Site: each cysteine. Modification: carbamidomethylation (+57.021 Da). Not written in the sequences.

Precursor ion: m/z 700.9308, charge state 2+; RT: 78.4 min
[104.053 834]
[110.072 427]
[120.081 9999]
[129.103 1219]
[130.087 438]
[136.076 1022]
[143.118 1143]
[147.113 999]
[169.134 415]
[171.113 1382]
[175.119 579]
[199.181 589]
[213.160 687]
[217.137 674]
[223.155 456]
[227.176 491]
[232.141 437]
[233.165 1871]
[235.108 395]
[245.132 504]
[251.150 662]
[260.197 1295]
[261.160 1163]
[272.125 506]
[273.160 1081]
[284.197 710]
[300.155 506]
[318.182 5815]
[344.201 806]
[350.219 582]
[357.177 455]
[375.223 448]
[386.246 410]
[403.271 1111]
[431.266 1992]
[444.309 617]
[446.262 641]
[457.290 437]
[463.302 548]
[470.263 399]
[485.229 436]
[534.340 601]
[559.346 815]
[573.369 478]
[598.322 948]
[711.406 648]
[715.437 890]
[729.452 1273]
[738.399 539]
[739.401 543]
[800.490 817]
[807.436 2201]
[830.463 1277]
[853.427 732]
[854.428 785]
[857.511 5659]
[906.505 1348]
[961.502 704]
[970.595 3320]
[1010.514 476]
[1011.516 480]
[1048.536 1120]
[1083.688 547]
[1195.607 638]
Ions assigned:
immonium F	120.081
y1-H2O	129.103
y1-NH3	130.087
a2	143.118
y1	147.113
b2	171.113
int IL-CO	199.181
int IL	227.176
int IF-CO	233.165
y2	260.197
int IF	261.160
int ILG	284.197
int VEA	300.155
b3	318.182
int AGVE	357.177
a4	403.271
b4	431.266
y8	800.490
y9	857.511
y10	970.595
y11	1083.688
ID: GIFILGAGVEAILK
P(correct): 0.99
Molecular formula: C67H113N15O17; Monoisotopic mass: 1399.8439 Da; Precursor error: +2.3 ppm; Cleavages seen: 7 of 13; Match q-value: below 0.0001; Protein: Glyoxylate/hydroxypyruvate reductase A (ghrA, Q7N571); Residues: 60-73; Organism: Photorhabdus laumondii; Observed mass: 1399.847 Da; Residues whose order the peaks leave open: G1-I2, A7-I12
Looks chimeric with: HIVIATDGVFSMDGVIADLK, charge 3, m/z 701.04; its peaks: b2 251.150, b3 350.219, y3 375.223, y4 446.262, b4 463.302, b5 534.340, y5 559.346, y7 715.437, b8 807.436, y8 830.463, b9 906.505, y9 961.502, y10 1048.536, y11 1195.607

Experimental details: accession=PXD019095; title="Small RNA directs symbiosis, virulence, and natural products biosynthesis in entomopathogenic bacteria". The sample was prepared from Photorhabdus laumondii. The digesting enzyme was trypsin. MS used: Q Exactive.